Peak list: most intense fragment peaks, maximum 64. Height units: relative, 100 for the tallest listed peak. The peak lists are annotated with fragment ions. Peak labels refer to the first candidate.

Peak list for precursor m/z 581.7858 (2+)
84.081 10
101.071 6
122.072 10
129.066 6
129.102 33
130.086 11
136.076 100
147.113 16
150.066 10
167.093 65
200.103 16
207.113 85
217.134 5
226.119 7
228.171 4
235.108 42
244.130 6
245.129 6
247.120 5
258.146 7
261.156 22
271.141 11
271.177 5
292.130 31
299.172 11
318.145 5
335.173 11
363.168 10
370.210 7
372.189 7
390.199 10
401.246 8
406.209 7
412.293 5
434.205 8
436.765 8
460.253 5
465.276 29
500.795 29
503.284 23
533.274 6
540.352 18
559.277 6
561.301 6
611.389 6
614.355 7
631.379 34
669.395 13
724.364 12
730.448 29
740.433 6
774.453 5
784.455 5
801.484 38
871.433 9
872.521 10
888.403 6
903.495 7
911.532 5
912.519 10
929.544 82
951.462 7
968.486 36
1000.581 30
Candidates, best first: unassigned

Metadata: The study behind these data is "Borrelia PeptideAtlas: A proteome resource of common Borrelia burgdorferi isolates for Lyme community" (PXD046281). The sample was obtained from Borreliella burgdorferi. Recorded for this sample: run type: fraction series; strain: B31-5A4; extract: total proteome, high pH reversed-phase fractionation; fraction: fraction 3.